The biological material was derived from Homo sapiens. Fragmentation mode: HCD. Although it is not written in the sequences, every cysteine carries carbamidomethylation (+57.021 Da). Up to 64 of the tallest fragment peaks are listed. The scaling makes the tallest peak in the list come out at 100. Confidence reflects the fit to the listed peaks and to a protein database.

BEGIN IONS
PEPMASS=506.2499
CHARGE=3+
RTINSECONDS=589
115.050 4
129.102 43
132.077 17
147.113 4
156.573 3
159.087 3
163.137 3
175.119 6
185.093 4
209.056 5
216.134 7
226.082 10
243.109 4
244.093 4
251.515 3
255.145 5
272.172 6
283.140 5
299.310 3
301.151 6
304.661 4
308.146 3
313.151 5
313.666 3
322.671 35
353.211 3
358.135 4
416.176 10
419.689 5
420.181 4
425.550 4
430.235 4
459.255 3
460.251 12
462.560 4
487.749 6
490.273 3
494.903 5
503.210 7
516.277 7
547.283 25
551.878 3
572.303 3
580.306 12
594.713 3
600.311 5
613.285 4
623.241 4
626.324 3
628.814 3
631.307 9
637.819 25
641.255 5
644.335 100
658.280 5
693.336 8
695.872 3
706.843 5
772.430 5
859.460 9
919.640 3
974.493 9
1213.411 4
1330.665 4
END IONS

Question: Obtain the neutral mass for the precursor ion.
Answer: Result 1515.728 Da; calc: (m/z − 1.00728) × 3.

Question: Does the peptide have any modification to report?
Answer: Yes, it has deamidation on N3.

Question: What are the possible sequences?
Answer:
- NQN[Deamidated]GKDSKPSSTPR | 0.99

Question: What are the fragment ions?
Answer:
175.12: y1
185.09: PS internal
216.13: SK internal
226.08: b2-NH3
243.11: b2
244.09: QN[Deamidated] internal
255.15: y2-NH3
272.17: y2
301.15: N[Deamidated]GK internal
313.67: y6-H2O^2+
322.67: y6^2+
358.14: b3
416.18: N[Deamidated]GKD internal
425.55: y12^3+
430.24: y8^2+
459.26: KDSK internal
460.25: y4
487.75: y9^2+
547.28: y5
580.31: y11^2+
626.32: y6-H2O
628.81: y12-H2O^2+
637.82: y12^2+
641.26: b6-NH3
644.34: y6
658.28: b6
693.34: y13-NH3^2+
772.43: y7
859.46: y8
974.49: y9